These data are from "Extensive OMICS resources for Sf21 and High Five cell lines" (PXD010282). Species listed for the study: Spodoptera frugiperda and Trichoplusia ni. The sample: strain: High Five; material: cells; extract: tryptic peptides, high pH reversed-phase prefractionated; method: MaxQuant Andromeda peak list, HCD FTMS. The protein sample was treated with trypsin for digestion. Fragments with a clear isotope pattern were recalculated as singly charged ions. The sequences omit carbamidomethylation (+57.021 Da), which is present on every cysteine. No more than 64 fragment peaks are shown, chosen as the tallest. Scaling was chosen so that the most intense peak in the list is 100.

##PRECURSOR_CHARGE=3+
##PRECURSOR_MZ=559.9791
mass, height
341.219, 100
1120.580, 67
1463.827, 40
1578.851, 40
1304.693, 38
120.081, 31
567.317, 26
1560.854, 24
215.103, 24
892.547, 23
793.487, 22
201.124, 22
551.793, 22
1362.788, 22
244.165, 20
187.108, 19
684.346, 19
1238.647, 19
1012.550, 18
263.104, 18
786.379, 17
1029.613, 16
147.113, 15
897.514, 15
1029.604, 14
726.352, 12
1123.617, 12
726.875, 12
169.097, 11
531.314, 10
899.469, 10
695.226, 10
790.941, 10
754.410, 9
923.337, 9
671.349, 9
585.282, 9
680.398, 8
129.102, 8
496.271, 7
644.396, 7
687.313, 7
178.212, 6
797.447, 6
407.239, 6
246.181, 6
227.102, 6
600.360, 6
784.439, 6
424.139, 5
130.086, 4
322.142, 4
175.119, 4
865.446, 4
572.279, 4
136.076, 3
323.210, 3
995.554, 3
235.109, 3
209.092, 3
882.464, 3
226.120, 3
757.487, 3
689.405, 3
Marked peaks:
m/z 147.113: y1
m/z 244.165: y2
m/z 341.219: y3
m/z 567.317: y5
m/z 680.398: y6
m/z 793.487: y7
m/z 892.547: y8
m/z 1029.613: y9
m/z 600.360: y11^2+
m/z 1362.788: y12
m/z 1463.827: y13
m/z 1578.851: y14
m/z 215.103: b2
m/z 786.379: b7
m/z 129.102: y1-H2O
m/z 130.086: y1-NH3
m/z 323.210: y3-H2O
m/z 1560.854: y14-H2O
m/z 187.108: a2
m/z 209.092: int(PE-H2O)
m/z 227.102: int(PE)
m/z 322.142: int(TYG)
m/z 407.239: int(GLHV)
m/z 136.076: Y immonium
Candidate peptides: {"VDTYGLHVLLPEPPK": "99%"}
Precursor mass error: +1.0 ppm
Observed mass: 1676.915 Da
Stretches of unproven order: G5-L6, P11-E12